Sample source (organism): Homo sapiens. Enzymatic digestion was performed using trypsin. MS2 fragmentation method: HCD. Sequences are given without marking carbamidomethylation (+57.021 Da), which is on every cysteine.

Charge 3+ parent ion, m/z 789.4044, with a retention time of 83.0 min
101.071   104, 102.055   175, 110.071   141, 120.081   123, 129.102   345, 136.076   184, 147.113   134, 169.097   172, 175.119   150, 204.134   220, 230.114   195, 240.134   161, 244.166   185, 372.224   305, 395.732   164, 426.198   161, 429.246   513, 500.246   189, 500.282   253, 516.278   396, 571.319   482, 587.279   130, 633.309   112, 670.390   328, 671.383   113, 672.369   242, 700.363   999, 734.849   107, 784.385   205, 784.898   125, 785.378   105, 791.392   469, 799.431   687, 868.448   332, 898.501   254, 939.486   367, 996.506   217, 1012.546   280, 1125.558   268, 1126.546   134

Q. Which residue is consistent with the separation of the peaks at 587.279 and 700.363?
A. The distance between the peaks is 113.084, which fits the residue mass of leucine or isoleucine (L/I), 113.084.

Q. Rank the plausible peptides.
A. RVEN(deam)SIPAAGETQNVEVAAGPAGK, probability 99%

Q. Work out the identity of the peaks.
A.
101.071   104 Imm-Q, 102.055   175 Imm-E, 110.071   141 n/a, 120.081   123 b2-NH3++, 129.102   345 y1-H2O, 136.076   184 n/a, 147.113   134 y1, 169.097   172 internal PA, 175.119   150 n/a, 204.134   220 y2, 230.114   195 internal TQ, 240.134   161 internal PAA, 244.166   185 n/a, 372.224   305 y4, 395.732   164 n/a, 426.198   161 internal PAAGE, 429.246   513 y5, 500.246   189 b4, 500.282   253 y6, 516.278   396 n/a, 571.319   482 y7, 587.279   130 b5, 633.309   112 n/a, 670.390   328 y8, 671.383   113 n/a, 672.369   242 a6, 700.363   999 b6, 734.849   107 b14++, 784.385   205 b15++, 784.898   125 n/a, 785.378   105 n/a, 791.392   469 n/a, 799.431   687 y9, 868.448   332 b8, 898.501   254 y10, 939.486   367 b9, 996.506   217 b10, 1012.546   280 y11, 1125.558   268 b11, 1126.546   134 n/a